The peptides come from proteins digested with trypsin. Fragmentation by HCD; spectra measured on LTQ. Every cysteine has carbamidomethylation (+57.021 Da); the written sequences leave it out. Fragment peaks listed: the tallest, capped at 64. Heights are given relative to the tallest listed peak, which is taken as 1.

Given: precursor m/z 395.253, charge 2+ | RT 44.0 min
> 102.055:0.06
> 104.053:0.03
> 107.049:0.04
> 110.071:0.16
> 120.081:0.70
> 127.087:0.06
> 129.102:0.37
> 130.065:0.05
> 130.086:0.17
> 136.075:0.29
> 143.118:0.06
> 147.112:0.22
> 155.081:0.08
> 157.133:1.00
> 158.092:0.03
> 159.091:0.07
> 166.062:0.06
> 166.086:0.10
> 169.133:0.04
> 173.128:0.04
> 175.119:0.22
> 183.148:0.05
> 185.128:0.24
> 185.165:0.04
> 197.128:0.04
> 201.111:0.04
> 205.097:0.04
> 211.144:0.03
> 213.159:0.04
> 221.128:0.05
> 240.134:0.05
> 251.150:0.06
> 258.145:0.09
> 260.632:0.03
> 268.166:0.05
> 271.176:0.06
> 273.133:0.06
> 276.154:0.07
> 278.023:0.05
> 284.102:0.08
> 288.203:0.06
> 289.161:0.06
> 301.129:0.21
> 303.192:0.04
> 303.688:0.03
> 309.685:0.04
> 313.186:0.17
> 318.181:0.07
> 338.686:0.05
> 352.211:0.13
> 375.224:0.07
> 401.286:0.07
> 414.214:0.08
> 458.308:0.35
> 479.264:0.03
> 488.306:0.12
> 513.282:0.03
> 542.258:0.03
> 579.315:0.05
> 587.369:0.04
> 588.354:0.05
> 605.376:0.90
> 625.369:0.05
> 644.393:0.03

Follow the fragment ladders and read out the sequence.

The neutral mass is 788.491 Da for the 2+ precursor at m/z 395.253.

With water plus a proton (19.018) as the starting point, the y ladder from the C-terminus reads:
y1 175.119: +156.101 = R
y2 288.203: +113.084 = L/I
y3 401.286: +113.083 = L/I
y4 458.308: +57.022 = G
y5 605.376: +147.068 = F
Remaining mass between the last y ion and MH+: 184.12 = possibly A + L/I (order not shown)

Reading, N- to C-terminus: [gap 184.12]FGLLR (unresolved stretches are given as masses). L = Leu or Ile.

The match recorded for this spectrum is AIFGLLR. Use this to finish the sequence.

184.12 Da is AI, whose residues add up to 184.121.
Total: 788.491 Da calculated, 788.491 Da from the precursor.

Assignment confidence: very likely, 95%
Peak labels: 120.081 imm(F) | 157.133 a2 | 158.092 y1-NH3 | 175.119 y1 | 185.128 b2 | 205.097 int FG | 271.176 y2-NH3 | 288.203 y2 | 303.192 y5^2 | 318.181 int IFG | 401.286 y3 | 458.308 y4 | 588.354 y5-NH3 | 605.376 y5